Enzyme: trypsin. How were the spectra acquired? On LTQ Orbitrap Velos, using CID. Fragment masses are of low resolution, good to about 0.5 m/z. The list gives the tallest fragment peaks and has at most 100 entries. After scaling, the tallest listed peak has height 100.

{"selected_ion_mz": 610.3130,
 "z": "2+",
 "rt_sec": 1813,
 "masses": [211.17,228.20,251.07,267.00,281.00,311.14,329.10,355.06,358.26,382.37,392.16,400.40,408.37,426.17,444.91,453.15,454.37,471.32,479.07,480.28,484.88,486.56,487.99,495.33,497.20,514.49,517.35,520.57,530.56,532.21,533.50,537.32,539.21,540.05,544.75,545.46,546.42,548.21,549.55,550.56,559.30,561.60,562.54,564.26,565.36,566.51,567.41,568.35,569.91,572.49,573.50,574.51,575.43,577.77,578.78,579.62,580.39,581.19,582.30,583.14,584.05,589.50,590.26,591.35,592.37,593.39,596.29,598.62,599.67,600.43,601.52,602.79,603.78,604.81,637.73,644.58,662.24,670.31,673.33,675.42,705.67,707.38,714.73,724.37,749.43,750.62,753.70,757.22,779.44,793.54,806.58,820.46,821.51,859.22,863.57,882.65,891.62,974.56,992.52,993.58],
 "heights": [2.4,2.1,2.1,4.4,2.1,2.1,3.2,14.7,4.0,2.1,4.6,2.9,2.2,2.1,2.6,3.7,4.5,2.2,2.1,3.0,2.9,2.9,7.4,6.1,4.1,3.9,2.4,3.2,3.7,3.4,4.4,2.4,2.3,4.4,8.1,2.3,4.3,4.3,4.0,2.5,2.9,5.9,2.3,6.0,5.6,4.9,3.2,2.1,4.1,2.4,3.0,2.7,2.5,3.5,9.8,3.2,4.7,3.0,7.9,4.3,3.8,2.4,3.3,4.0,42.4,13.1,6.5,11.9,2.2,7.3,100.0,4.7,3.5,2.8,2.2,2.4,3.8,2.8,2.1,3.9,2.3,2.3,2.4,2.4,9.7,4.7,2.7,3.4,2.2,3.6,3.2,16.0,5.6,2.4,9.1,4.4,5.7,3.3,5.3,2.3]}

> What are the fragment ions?
749.43 = y7; 820.46 = y8; 992.52 = y10; 471.32 = b5; 544.75 = y11-18(2+); 211.17 = b2-17; 454.37 = b5-17; 601.52 = precursor-18(2+); 750.62 = y7 M+1; 821.51 = y8 M+1; 993.58 = y10 M+1

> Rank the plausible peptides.
LNTAASTEADVK
Posterior probability: 0.99